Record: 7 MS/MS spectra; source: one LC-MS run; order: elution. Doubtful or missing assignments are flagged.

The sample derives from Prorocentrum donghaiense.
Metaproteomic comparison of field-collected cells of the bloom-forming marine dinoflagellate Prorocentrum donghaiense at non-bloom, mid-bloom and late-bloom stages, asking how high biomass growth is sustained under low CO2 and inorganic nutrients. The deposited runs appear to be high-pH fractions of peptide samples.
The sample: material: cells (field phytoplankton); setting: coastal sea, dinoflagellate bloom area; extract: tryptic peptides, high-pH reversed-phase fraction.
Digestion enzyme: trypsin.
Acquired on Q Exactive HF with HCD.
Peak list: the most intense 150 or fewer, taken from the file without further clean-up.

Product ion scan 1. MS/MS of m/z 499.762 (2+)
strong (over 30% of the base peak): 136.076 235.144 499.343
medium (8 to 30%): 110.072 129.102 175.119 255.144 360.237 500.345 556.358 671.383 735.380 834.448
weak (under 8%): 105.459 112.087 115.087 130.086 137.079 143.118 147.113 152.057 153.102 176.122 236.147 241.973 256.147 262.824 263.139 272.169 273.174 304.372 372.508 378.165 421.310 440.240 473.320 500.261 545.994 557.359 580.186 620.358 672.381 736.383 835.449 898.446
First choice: VYDM[Oxidation]IGKR picked at isotope +1
Match confidence: 0.99
Marked peaks: immonium Y at 136.076; a2 at 235.144; y6-CH4SO at 671.383; y1 at 175.119; y6 at 735.380; y5-CH4SO at 556.358; y3 at 360.237; y7-CH4SO at 834.448; y7 at 898.446; b2 at 263.139; y6-CH4SO iso1 at 672.381; y4 at 473.320; immonium Y iso1 at 137.079; b3 at 378.165; y5 at 620.358; y6 iso1 at 736.383; a2 iso1 at 236.147; immonium R-NH3 at 112.087; y7-CH4SO iso1 at 835.449; y1 iso1 at 176.122; y5-CH4SO iso1 at 557.359

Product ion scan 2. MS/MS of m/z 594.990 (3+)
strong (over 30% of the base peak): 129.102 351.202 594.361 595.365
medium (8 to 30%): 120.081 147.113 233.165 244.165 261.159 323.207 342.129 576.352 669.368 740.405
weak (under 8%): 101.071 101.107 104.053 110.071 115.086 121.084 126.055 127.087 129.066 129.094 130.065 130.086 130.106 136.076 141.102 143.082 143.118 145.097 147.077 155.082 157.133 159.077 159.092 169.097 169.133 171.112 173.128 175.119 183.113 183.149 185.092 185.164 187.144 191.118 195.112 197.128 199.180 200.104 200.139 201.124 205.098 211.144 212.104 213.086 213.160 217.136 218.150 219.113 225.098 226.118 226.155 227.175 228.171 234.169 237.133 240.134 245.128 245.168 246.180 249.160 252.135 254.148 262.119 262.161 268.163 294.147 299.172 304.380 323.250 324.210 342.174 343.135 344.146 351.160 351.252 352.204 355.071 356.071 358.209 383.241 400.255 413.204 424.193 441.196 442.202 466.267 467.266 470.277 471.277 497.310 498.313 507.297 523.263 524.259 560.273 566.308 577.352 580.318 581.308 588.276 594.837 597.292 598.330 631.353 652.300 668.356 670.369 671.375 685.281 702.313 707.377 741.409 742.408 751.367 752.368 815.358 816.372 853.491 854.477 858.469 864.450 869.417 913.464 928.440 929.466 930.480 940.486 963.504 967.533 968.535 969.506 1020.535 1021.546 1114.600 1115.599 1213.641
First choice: VKPDEVFNLAAQSHVK picked at isotope +1
Match confidence: 0.99
Marked peaks: y1-H2O at 129.102; immonium F at 120.081; y7 at 740.405; y6 at 669.368; y1 at 147.113; PDE internal at 342.129; PDEV internal at 441.196; immonium H at 110.071; y1-NH3 at 130.086; y1-H2O iso1 at 130.106; b8 at 929.466; y7 iso1 at 741.409; b2 at 228.171; y4 at 470.277; immonium Q at 101.071; y6 iso1 at 670.369; y9 at 967.533; y5 at 598.330; y8 at 853.491; PDEVFN internal at 702.313; y3 at 383.241; immonium F iso1 at 121.084; y10 at 1114.600; y10 iso1 at 1115.599; PDE internal iso1 at 343.135; y2 at 246.180; NLA internal at 299.172; y7 iso2 at 742.408; AQSH internal at 424.193; y5-NH3 at 581.308; b6 at 668.356; PDEV internal iso1 at 442.202; b2-NH3 at 211.144; y9 iso1 at 968.535; y6 iso2 at 671.375; y5-H2O at 580.318; DEV internal at 344.146; immonium K at 101.107; y4 iso1 at 471.277

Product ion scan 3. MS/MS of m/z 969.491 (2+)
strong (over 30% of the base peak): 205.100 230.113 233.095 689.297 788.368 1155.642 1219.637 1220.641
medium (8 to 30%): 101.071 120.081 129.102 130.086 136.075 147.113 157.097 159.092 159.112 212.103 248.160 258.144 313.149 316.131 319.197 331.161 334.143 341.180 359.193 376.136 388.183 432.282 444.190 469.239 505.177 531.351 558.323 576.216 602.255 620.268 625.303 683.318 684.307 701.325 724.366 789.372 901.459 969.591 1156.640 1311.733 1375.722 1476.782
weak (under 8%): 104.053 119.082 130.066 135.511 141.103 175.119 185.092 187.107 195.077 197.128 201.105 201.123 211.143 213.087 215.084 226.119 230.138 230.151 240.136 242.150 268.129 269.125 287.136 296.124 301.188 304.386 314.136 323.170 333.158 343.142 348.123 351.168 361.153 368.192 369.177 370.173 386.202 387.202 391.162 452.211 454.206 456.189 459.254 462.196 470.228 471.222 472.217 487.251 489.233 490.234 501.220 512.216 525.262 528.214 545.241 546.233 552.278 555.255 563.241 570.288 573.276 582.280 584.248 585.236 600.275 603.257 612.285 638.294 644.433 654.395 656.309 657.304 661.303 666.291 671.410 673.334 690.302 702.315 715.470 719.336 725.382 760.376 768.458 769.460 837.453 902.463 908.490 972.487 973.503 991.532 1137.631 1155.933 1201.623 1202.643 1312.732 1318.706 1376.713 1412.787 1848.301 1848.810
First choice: not identified

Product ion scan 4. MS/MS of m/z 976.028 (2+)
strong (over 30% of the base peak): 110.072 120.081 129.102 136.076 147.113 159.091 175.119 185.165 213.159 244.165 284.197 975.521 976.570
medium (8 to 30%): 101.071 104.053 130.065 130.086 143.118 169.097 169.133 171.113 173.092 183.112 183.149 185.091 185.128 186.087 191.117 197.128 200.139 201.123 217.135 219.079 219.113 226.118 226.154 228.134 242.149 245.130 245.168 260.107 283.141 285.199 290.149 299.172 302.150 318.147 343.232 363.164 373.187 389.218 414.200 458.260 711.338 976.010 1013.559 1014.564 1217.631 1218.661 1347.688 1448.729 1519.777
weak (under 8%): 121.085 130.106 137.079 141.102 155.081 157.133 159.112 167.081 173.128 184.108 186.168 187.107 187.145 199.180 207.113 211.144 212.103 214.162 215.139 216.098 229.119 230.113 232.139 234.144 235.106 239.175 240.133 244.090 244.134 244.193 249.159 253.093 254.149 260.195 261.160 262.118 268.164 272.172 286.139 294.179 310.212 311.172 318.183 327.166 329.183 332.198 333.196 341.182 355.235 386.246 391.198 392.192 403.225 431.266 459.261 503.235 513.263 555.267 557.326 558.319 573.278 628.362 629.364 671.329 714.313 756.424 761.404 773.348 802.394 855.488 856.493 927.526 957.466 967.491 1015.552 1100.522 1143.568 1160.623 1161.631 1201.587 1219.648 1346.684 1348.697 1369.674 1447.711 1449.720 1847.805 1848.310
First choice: VIAFATEGFSAVQAVDVPK picked at isotope +2
Match confidence: 0.99
Marked peaks: y2 at 244.165; b2 at 213.159; immonium F at 120.081; b3 at 284.197; y1-H2O at 129.102; a2 at 185.165; y1 at 147.113; y1-NH3 at 130.086; AFA internal at 290.149; AVQ internal at 299.172; y4 at 458.260; y10 iso1 at 1014.564; y2-H2O at 226.154; immonium Q at 101.071; y10 at 1013.559; y12 at 1217.631; y2 iso1 at 245.168; QAVD internal at 414.200; y13 iso1 at 1347.688; GFSA internal at 363.164; b3 iso1 at 285.199; y3 at 343.232; y11 iso1 at 1161.631; y8 at 855.488; y7 at 756.424; y1-H2O iso1 at 130.106; a2 iso1 at 186.168; y5 at 557.326; y6 at 628.362; y11 at 1160.623; immonium F iso1 at 121.085; IAF internal at 332.198; y6 iso1 at 629.364; b2 iso1 at 214.162; b4 at 431.266; y13 at 1346.684; y8 iso1 at 856.493; AFAT internal at 391.198; AVD internal at 286.139; y13 iso2 at 1348.697; y4 iso1 at 459.261

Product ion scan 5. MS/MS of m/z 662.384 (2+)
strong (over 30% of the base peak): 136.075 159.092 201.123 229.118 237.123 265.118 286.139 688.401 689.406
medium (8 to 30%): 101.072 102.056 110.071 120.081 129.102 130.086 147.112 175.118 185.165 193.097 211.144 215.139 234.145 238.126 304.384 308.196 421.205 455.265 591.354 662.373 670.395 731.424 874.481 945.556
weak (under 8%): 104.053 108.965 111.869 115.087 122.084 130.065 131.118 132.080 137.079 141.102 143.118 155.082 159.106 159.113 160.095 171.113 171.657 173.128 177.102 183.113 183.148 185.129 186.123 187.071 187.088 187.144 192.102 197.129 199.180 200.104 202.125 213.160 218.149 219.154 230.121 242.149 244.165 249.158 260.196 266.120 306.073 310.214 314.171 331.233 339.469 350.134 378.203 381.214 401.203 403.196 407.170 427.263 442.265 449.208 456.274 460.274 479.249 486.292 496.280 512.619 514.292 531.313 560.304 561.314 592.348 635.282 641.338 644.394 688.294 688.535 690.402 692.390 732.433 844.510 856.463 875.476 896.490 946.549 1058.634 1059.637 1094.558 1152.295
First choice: TYLTLSLAEIAK picked at isotope +1
Match confidence: 0.99
Marked peaks: a2 at 237.123; y2-NH3 at 201.123; immonium Y at 136.075; b2 at 265.118; y1-H2O at 129.102; y1 at 147.112; y7 at 731.424; y9 at 945.556; a2 iso1 at 238.126; immonium E at 102.056; y1-NH3 at 130.086; y8 at 844.510; y2 at 218.149; LAE internal at 314.171; y10 at 1058.634; b3 at 378.203; y6 at 644.394; y10 iso1 at 1059.637; y5 at 531.313; y3 at 331.233; y2-NH3 iso1 at 202.125; y5-NH3 at 514.292; SLAE internal at 401.203; b2 iso1 at 266.120; y4 at 460.274; y7 iso1 at 732.433; b4 at 479.249; immonium Y iso1 at 137.079; y4-H2O at 442.265

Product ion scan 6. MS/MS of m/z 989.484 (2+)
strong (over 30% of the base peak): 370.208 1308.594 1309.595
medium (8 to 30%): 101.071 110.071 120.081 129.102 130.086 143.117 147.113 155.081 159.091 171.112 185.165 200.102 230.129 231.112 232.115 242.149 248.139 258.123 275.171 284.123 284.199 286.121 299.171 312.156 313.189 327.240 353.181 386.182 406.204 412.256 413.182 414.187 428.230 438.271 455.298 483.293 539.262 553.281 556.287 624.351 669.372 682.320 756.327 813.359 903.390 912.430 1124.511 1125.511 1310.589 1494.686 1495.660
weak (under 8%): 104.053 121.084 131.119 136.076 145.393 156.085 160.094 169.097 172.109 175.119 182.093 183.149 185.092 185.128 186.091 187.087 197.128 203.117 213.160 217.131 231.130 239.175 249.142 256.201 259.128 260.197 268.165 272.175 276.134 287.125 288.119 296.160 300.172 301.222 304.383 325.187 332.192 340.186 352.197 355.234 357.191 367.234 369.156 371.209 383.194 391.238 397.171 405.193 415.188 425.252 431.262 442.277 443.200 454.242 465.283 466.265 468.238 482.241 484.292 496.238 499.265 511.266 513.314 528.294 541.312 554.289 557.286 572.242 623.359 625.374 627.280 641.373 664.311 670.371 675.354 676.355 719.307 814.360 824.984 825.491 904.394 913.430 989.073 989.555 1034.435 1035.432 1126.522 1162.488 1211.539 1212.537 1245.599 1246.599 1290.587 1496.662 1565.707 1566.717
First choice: LGIQAWPSPDVMEFMGAK picked at isotope +1
Match confidence: 0.99
Marked peaks: y12 at 1308.594; y12 iso1 at 1309.595; GIQA internal at 370.208; GIQ internal at 299.171; immonium W at 159.091; immonium F at 120.081; y10 at 1124.511; y5 at 553.281; b5 at 483.293; y12 iso2 at 1310.589; y1 at 147.113; immonium Q at 101.071; b2 at 171.112; y7 at 813.359; y1-H2O at 129.102; y6 at 682.320; QAW internal at 386.182; y10 iso1 at 1125.511; y13 at 1494.686; b6 at 669.372; y8 at 912.430; a5 at 455.298; y3 at 275.171; b4 at 412.256; b3 at 284.199; IQA internal at 313.189; y1-NH3 at 130.086; a2 at 143.117; PDV internal at 312.156; a6 at 641.373; GIQA internal iso1 at 371.209; y12-H2O at 1290.587; PDVMEF internal at 719.307; GIQ internal iso1 at 300.172; PSPDV internal at 496.238; y11 at 1211.539; PSPD internal at 397.171; immonium M at 104.053; b5-H2O at 465.283; PSPDVM internal at 627.280; y11 iso1 at 1212.537; y14 at 1565.707; y5 iso1 at 554.289; IQAW internal at 499.265; b5 iso1 at 484.292; y7 iso1 at 814.360; immonium W iso1 at 160.094; immonium F iso1 at 121.084; y8 iso1 at 913.430; y10 iso2 at 1126.522; a3 at 256.201; b6 iso1 at 670.371; y6-H2O at 664.311; y14 iso1 at 1566.717; b5-NH3 at 466.265

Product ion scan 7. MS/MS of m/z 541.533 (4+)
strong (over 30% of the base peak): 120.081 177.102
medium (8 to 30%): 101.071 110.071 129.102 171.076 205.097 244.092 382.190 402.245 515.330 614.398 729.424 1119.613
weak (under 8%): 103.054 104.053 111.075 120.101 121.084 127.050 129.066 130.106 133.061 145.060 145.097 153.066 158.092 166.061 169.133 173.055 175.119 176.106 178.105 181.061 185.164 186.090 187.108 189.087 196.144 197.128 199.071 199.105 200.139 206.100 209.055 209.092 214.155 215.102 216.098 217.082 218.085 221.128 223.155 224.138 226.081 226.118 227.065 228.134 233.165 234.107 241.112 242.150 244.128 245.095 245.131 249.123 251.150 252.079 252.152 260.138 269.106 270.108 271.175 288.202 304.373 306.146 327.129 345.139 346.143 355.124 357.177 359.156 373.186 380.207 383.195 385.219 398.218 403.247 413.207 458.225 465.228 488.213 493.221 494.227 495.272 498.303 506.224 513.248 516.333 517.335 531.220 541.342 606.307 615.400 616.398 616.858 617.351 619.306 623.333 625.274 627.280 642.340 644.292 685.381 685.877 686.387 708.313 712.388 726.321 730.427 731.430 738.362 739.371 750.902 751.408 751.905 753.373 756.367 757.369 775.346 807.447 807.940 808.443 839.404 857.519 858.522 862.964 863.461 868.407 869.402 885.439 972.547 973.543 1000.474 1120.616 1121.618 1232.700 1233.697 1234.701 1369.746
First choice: GFTDQLMHLFDKDVLNLR picked at isotope +1
Match confidence: 0.99
Marked peaks: immonium F at 120.081; a2 at 177.102; y4 at 515.330; y6 at 729.424; immonium H at 110.071; y5 at 614.398; b2 at 205.097; y3 at 402.245; immonium Q at 101.071; y9 at 1119.613; DQ internal at 244.092; LMH internal at 382.190; a2 iso1 at 178.105; TD internal at 217.082; immonium F iso1 at 121.084; MH internal at 269.106; y1 at 175.119; TD-CO internal at 189.087; HL internal at 251.150; TDQ internal at 345.139; y4 iso1 at 516.333; y6 iso1 at 730.427; y8 at 972.547; y7 at 857.519; y9 iso1 at 1120.616; y5 iso1 at 615.400; y10 at 1232.700; HL-CO internal at 223.155; DV-CO internal at 187.108; DK internal at 244.128; y2 at 288.202; y11++ at 685.381; b9-H2O++ at 513.248; TD-H2O internal at 199.071; y7 iso1 at 858.522; y10 iso1 at 1233.697; y3 iso1 at 403.247; y12++ at 750.902; immonium M at 104.053; y8 iso1 at 973.543; y3-NH3 at 385.219; DQL internal at 357.177; TDQL internal at 458.225; QL-CO internal at 214.155; TDQ-H2O internal at 327.129; y9 iso2 at 1121.618; b7-H2O at 775.346; y2-NH3 at 271.175; LN internal at 228.134; y12++ iso1 at 751.408; MH-CO internal at 241.112; b3 at 306.146; y11++ iso1 at 685.877; LMH internal iso1 at 383.195; y1-NH3 at 158.092; TDQ internal iso1 at 346.143; QL internal at 242.150; y13++ at 807.447; y10++ at 616.858; DV internal at 215.102; b2 iso1 at 206.100; FT-CO internal at 221.128; y6 iso2 at 731.430; DKD internal at 359.156; LN-CO internal at 200.139; y14-NH3++ iso1 at 863.461; y14-NH3++ at 862.964; TD internal iso1 at 218.085; FDKD internal at 506.224; MH internal iso1 at 270.108; LMHL internal at 495.272; DQ internal iso1 at 245.095; DQ-CO internal at 216.098; b5-H2O at 531.220; HLF internal at 398.218; FT internal at 249.123; y5 iso2 at 616.398; y4-NH3 at 498.303; HL internal iso1 at 252.152; DQLM internal at 488.213; y11 at 1369.746; y12++ iso2 at 751.905; y10 iso2 at 1234.701; y4 iso2 at 517.335; immonium H iso1 at 111.075; LM internal at 245.131